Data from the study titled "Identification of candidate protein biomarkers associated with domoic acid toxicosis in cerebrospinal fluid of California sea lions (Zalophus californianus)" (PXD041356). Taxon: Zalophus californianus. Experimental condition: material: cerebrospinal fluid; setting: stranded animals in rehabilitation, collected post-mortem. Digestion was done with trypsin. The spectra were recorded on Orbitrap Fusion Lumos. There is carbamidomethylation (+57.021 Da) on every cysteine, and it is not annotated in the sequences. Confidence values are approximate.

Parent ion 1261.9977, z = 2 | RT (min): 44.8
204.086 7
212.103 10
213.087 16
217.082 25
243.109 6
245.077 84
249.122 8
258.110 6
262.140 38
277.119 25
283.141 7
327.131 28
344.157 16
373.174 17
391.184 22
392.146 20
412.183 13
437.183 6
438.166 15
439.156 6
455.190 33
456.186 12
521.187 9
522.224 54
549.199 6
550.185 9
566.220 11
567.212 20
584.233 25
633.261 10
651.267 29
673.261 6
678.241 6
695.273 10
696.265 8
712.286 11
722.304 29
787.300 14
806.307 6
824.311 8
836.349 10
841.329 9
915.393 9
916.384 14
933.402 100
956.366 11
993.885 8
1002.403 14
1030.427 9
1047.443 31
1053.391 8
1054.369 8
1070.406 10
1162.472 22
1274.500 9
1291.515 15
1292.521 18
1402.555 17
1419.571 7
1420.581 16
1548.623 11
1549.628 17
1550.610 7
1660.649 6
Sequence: DEFEPDNQEQEDNPNAEMEDK (prob. 99%)
Mods: none | Elemental formula: C101H147N27O47S | Theoretical neutral mass: 2521.9663 Da | Error: +5.7 ppm | Explained intensity: 72% | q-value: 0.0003 | Protein: SPARC-like protein 1 (SPARCL1, A0A6J2DC08) | Protein positions: 268-288 | Protein's organism: Zalophus californianus | Measured neutral mass: 2521.981 Da
What each peak is: 262.14: y2, 391.18: y3, 522.22: y4, 651.27: y5, 722.30: y6, 836.35: y7, 933.40: y8, 1047.44: y9, 1162.47: y10, 1291.52: y11, 1419.57: y12, 1548.62: y13, 245.08: b2, 392.15: b3, 521.19: b4, 373.17: y3-H2O, 633.26: y5-H2O, 915.39: y8-H2O, 1030.43: y9-NH3, 1402.56: y12-NH3, 217.08: a2, 212.10: NP internal, 213.09: PD internal, 243.11: NQ internal, 249.12: EF-CO internal, 258.11: QE internal, 277.12: EF internal, 283.14: PNA internal, 327.13: PDN internal, 412.18: PNAE internal, 455.19: PDNQ internal, 584.23: PDNQE internal, 1292.52: y11 13C, 1549.63: y13 13C